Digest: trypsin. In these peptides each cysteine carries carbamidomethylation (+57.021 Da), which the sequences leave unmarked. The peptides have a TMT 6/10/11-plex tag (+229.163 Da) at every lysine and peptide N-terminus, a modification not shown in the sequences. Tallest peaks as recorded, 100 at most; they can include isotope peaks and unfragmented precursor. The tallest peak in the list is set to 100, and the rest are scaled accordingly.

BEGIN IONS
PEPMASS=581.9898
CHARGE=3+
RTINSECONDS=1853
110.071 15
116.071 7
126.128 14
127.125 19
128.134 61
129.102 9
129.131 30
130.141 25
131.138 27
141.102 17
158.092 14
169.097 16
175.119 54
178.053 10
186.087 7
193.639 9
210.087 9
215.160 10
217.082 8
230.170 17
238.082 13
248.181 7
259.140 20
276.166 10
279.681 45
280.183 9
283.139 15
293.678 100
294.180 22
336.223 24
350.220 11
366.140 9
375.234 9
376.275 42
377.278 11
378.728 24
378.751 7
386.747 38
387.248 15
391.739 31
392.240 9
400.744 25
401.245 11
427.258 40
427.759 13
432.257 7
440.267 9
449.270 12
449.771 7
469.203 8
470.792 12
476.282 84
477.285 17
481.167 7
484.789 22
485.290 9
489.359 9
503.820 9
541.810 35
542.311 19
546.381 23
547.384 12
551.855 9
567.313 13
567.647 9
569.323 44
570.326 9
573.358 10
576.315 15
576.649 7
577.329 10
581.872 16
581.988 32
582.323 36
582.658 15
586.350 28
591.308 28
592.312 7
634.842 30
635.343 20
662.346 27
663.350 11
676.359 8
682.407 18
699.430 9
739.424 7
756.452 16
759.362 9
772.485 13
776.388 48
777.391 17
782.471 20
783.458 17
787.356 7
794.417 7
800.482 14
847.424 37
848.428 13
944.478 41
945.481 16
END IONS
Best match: RAEITPANADTVTR (prob. 99%)
Modifications: only the fixed ones; Formula: C70[13C]4H127N22[15N]O25; Precursor mass error: -0.1 ppm; Share of listed intensity explained: 73%; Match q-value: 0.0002; Precursor neutral mass: 1742.948 Da; Order not fixed by the main ion series: A2-E3
Peak assignments:
ion	m/z
reporter ion	126.128
reporter ion	127.125
reporter ion	128.134
reporter ion	129.131
reporter ion	130.141
reporter ion	131.138
int PA-28	141.102
y1-17	158.092
int PA	169.097
y1	175.119
int AN	186.087
b1^2+	193.639
int DT	217.082
tag ion	230.170
y2-17	259.140
y2	276.166
int PAN	283.139
b3^2+	293.678
b3^2+ isotope	294.180
b4^2+	350.220
y3	375.234
b5-18^2+	391.739
b5-18^2+ isotope	392.240
b5^2+	400.744
b5^2+ isotope	401.245
b6-18^2+	440.267
b6^2+	449.270
b6^2+ isotope	449.771
int PANAD	469.203
y4	476.282
y4 isotope	477.285
b7^2+	484.789
b7^2+ isotope	485.290
b8^2+	541.810
b8^2+ isotope	542.311
b3-17	569.323
b3-17 isotope	570.326
p-17^3+	576.315
p-17^3+ isotope	576.649
b9^2+	577.329
p^3+	581.988
p^3+ isotope	582.323
p^3+ 2nd isotope	582.658
b3	586.350
y5	591.308
y5 isotope	592.312
b10^2+	634.842
b10^2+ isotope	635.343
y6	662.346
y6 isotope	663.350
b11-18^2+	676.359
b4-17	682.407
b4	699.430
y7-17	759.362
a5	772.485
y7	776.388
y7 isotope	777.391
b5-18	782.471
b5-17	783.458
b5	800.482
y8	847.424
y8 isotope	848.428
y9	944.478
y9 isotope	945.481